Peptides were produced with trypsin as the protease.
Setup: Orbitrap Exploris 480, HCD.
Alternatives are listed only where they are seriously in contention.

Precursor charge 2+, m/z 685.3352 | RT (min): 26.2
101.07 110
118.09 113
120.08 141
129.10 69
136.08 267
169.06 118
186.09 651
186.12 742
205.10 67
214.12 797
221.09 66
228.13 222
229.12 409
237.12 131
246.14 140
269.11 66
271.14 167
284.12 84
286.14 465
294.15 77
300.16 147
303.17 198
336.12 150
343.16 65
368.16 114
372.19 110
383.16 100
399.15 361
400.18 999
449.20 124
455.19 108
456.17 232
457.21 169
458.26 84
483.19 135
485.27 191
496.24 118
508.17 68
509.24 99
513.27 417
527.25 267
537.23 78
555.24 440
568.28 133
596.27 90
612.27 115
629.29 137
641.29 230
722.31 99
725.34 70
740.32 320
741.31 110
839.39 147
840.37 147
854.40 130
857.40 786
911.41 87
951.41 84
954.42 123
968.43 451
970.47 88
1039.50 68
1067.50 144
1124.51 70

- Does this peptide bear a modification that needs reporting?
  No.

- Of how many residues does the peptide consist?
  Peptide length = 14 residues.

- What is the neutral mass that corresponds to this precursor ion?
  It comes to 1368.656 Da, via (m/z − 1.00728) × 2.

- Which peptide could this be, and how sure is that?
  1. NVGEIPDADGVGQV - 99%

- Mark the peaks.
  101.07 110 immonium Q
118.09 113 y1
120.08 141 ?
129.10 69 ?
136.08 267 ?
169.06 118 ?
186.09 651 internal GQ
186.12 742 a2
205.10 67 ?
214.12 797 b2
221.09 66 ?
228.13 222 y2-H2O
229.12 409 y2-NH3
237.12 131 ?
246.14 140 y2
269.11 66 ?
271.14 167 b3
284.12 84 internal PDA
286.14 465 y3-NH3
294.15 77 ?
300.16 147 internal GEI
303.17 198 y3
336.12 150 ?
343.16 65 internal ADGV
368.16 114 ?
372.19 110 a4
383.16 100 b4-NH3
399.15 361 internal PDAD
400.18 999 b4
449.20 124 ?
455.19 108 ?
456.17 232 internal PDADG
457.21 169 ?
458.26 84 ?
483.19 135 ?
485.27 191 a5
496.24 118 b5-NH3
508.17 68 ?
509.24 99 ?
513.27 417 b5
527.25 267 ?
537.23 78 ?
555.24 440 internal PDADGV
568.28 133 ?
596.27 90 ?
612.27 115 ?
629.29 137 ?
641.29 230 ?
722.31 99 ?
725.34 70 b7
740.32 320 ?
741.31 110 ?
839.39 147 y9-H2O
840.37 147 y9-NH3
854.40 130 ?
857.40 786 y9
911.41 87 b9
951.41 84 b10-NH3
954.42 123 ?
968.43 451 b10
970.47 88 ?
1039.50 68 a11
1067.50 144 b11
1124.51 70 b12

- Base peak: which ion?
  The signal at m/z 400.18 is annotated b4: the first 4 residues (NVGE), charge 1+.

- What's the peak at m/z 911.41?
  The ion b9 accounts for m/z 911.41: the first 9 residues (NVGEIPDAD), charge 1+.

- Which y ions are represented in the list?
  y1, y2, y3 and y9.

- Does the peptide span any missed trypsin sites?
  Missed sites: 0.